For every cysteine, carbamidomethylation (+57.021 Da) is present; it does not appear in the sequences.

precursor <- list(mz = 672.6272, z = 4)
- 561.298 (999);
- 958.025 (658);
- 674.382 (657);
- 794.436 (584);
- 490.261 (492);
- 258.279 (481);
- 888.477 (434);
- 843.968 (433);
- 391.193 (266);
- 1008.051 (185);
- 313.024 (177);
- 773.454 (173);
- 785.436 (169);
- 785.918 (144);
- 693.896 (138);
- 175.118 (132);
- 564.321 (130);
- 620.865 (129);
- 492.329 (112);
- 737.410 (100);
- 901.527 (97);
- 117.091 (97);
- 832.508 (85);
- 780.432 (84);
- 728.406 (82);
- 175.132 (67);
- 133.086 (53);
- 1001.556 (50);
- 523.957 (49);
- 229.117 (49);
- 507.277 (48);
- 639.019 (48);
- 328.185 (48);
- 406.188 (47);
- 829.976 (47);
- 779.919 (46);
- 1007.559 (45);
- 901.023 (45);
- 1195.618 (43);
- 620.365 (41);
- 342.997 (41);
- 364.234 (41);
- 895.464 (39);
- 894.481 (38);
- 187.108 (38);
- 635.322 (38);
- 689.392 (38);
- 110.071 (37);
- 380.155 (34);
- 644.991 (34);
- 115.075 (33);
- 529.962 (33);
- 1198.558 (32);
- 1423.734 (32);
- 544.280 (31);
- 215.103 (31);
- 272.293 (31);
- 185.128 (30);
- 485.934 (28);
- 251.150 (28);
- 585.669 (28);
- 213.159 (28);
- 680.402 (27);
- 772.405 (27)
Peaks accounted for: 175.118 [y(1)] | 391.193 [y(3)] | 490.261 [y(4)] | 561.298 [y(5)] | 674.382 [y(6)] | 773.454 [y(7)] | 888.477 [y(8)] | 1001.556 [y(9)] | 492.329 [b(4)] | 507.277 [b(9)++] | 620.365 [b(11)++] | 693.896 [b(12)++] | 737.410 [b(13)++] | 794.436 [b(14)++] | 529.962 [b(14)+++] | 843.968 [b(15)++] | 958.025 [b(17)++] | 639.019 [b(17)+++] | 1007.559 [b(18)++] | 728.406 [b(13)-H2O++] | 785.436 [b(14)-H2O++] | 785.918 [b(14)-NH3++] | 185.128 [internal-LA] | 187.108 [internal-VS] | 213.159 [internal-VL] | 215.103 [internal-DV] | 229.117 [internal-LD] | 251.150 [internal-LH] | 328.185 [internal-VLD] | 364.234 [internal-ILH] | 110.071 [imm(H)]
Best hit: KILHPSEAHILFSNVLDVLAVSER
ID confidence: 99%
Modified residues: none
Molecular formula: C122H199N33O35
Calculated monoisotopic mass: 2686.4806 Da
Matched intensity: 72%
Species: Homo sapiens

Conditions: Sample from Homo sapiens. Digest: trypsin. Tandem mass spectra were obtained by HCD.